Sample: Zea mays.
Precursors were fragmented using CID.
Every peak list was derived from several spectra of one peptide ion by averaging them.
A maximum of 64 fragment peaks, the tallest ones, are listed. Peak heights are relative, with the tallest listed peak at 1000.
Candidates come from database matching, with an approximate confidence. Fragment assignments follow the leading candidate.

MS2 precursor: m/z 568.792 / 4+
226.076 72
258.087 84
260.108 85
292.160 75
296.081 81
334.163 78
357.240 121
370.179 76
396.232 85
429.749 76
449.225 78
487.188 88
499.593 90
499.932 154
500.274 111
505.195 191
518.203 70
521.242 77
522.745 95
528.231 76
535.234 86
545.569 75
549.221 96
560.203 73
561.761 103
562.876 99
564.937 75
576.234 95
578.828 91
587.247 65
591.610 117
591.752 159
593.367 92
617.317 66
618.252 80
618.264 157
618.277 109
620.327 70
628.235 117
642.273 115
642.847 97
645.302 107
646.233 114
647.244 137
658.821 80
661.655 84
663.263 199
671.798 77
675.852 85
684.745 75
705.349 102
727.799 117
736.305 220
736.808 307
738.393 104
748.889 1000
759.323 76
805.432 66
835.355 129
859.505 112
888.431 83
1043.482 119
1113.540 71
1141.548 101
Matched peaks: 357.240 (y3) | 593.367 (y5) | 429.749 (y7^2) | 578.828 (y10^2) | 642.847 (y11^2) | 748.889 (y13^2) | 499.593 (y13^3) | 805.432 (y14^2) | 505.195 (b5) | 576.234 (b6) | 663.263 (b7) | 487.188 (b5-H2O) | 646.233 (b7-NH3) | 759.323 (b8-NH3) | 499.932 (y13^3 M+1) | 500.274 (y13^3 M+2)
Candidate sequences:
- FGANDASLPDQVQAHQHVPLK 90%
Mods: none
Elemental formula: C100H154N30O31
Matched intensity: 36%
Bonds covered: 9 of 20
Residues the ladder does not order: F1-D5, P9-D10, V12-A14, H15-Q16, H17-V18, P19-K21